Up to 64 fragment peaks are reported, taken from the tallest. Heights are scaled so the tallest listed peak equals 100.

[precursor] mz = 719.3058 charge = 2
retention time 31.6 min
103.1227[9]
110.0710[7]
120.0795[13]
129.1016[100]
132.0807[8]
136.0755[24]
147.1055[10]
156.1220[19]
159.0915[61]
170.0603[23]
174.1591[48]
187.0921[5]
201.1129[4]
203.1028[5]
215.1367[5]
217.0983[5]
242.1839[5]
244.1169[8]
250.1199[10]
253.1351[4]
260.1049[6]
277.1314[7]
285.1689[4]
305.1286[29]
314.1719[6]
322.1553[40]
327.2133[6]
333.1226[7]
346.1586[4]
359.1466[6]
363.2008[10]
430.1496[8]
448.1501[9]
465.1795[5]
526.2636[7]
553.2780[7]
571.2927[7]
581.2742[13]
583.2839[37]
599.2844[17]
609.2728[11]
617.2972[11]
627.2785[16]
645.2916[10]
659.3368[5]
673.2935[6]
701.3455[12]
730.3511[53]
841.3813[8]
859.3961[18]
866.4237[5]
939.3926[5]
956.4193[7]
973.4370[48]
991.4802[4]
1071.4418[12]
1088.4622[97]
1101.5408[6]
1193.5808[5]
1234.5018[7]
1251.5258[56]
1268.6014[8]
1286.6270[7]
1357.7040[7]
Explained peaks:
120.0795	F immonium
136.0755	Y immonium
159.0915	W immonium
322.1553	a2
363.2008	y3
465.1795	b3
526.2636	y4
583.2839	y5
730.3511	y6
841.3813	y7-H2O
859.3961	y7
956.4193	y8-NH3
973.4370	y8
1071.4418	y9-NH3
1088.4622	y9
1234.5018	y10-NH3
1251.5258	y10
Ranking:
1. WYDNEFGYSTR 0.99
Modified residues: none | Elemental formula: C66H84N16O21 | Mass error: -1.8 ppm | Specificity: one end was not made by the enzyme | Residues the ladder does not order: S9-R11

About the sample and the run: Protein cleavage by trypsin.